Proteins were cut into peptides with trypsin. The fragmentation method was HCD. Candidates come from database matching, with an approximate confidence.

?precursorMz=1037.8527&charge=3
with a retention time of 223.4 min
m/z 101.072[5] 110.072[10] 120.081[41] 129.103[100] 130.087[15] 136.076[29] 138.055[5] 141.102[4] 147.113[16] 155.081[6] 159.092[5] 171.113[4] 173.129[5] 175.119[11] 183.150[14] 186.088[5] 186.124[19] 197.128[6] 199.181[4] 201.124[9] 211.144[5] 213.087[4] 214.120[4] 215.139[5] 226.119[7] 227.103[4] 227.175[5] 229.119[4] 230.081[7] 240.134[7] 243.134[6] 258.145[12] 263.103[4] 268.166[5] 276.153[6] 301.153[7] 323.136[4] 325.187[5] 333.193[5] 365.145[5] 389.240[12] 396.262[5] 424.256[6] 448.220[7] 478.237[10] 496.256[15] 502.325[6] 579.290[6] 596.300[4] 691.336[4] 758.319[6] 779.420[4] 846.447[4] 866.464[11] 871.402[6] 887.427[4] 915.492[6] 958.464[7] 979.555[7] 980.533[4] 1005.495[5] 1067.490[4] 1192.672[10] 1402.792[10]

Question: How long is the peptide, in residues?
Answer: 27 residues.

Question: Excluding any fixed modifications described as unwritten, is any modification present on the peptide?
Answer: Yes. Modification(s): oxidation on M5.

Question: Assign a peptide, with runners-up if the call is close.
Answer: FGKYM(ox)DIEFDFKGDPLGGVISNYLLEK
ID confidence: 0.99
Next best: none close

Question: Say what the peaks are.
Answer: 120.081 F immonium, 129.103 y1-H2O, 130.087 y1-NH3, 136.076 Y immonium, 147.113 y1, 214.120 internal-GGV, 258.145 y2-H2O, 268.166 internal-PLG, 276.153 y2, 301.153 internal-KGD, 325.187 internal-PLGG, 333.193 b3, 365.145 internal-SNY, 389.240 y3, 424.256 internal-PLGGV, 448.220 internal-DFKG, 496.256 b4, 502.325 y4, 579.290 b5-CH4SO, 758.319 b6, 866.464 y7, 871.402 b7, 979.555 y8, 1402.792 y13